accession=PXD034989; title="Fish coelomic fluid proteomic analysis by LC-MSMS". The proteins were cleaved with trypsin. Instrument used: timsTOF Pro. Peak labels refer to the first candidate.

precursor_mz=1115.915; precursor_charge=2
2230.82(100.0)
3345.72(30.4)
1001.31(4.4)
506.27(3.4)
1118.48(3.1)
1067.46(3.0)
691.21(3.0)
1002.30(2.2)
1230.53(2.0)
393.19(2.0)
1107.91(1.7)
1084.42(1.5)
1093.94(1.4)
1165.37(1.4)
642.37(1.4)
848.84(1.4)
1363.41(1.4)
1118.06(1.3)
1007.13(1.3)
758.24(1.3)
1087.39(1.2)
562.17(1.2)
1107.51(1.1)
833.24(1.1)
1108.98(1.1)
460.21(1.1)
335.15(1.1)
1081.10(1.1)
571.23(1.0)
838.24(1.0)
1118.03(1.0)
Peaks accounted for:
393.19	y3 +MSR
506.27	y4 +I
1067.46	y9
1230.53	y10 +Y
562.17	b5
691.21	b6 +E
838.24	b7 +M(+15.99)
1001.31	b8 +Y
2230.82	precursor
Best candidate: SEDDDEM(+15.99)YYTDSEEIMSR
Posterior probability: 90%
Modified residues: oxidation on M7
Chemical formula: C89H131N21O42S2
Calculated mass: 2229.8202 Da
Matched intensity: 67%
Backbone bonds with an ion: 7 of 17
From protein: Complement C3-like (LOC109052108, A0A9Q9YH83)
Protein positions: 736-753
Measured neutral mass: 2229.815 Da
Residues the ladder does not order: S1-D5, T10-E14, M16-R18